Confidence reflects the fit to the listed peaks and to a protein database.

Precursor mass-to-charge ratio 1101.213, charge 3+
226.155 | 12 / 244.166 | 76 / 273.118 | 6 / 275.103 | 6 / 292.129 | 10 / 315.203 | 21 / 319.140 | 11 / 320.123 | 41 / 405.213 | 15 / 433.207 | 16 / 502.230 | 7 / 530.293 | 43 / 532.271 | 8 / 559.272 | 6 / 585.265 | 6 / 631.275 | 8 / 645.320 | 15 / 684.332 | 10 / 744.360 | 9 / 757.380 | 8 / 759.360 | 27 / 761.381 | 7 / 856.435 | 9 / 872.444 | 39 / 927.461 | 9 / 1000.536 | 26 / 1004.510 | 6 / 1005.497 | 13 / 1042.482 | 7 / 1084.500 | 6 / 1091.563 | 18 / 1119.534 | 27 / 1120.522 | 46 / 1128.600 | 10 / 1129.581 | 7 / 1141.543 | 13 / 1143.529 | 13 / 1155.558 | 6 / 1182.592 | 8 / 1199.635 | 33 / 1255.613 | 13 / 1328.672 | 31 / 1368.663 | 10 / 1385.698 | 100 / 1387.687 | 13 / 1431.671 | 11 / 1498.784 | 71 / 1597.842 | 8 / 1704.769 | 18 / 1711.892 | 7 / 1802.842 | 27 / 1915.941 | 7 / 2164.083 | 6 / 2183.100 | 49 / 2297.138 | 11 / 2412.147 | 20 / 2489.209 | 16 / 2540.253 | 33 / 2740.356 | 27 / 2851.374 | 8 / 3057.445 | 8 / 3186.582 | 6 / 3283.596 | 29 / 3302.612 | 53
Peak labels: y2 = 244.166; y3 = 315.203; y5 = 530.293; y6 = 645.320; y7 = 759.360; y8 = 872.444; y9 = 1000.536; y10 = 1128.600; y11 = 1199.635; y12 = 1328.672; y13 = 1385.698; y14 = 1498.784; y15 = 1597.842; y16 = 1711.892; y21 2+ = 1091.563; y22 = 2297.138; y23 = 2412.147; y24 = 2540.253; y26 = 2740.356; b3 = 320.123; b4 = 433.207; b7 = 761.381; b9 = 1004.510; b10 = 1119.534; b13 = 1431.671; b17 = 1802.842; b18 = 1915.941; b29 = 3057.445; y2-H2O = 226.155; y11-NH3 = 1182.592; y13-NH3 = 1368.663; y21-H2O = 2164.083; y27-NH3 = 2851.374; b6-NH3 = 631.275; b7-NH3 = 744.360; b20-H2O 2+ = 1042.482; a3 = 292.129; a4 = 405.213; internal-SAN = 273.118; internal-PSQSAN = 585.265
Match: N[Deamidated]GFIQSLKDDPSQSANVLGEAQKLNDSQAPK at M+1 - 90%
PTMs: deamidation on N1 | Theoretical neutral mass: 3299.6270 Da | Source protein: Immunoglobulin G-binding protein A (spa, P38507) | Protein's organism: Staphylococcus aureus | Observed mass: 3300.617 Da (M+1 peak)

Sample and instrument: organism=Saccharomyces cerevisiae. Experimental condition: material: cell lysate; extract: GFP-Trap immunoprecipitate. Protease: trypsin. Acquired on Q Exactive HF. Where isotope peaks gave a fragment's charge, it was converted to its singly charged m/z.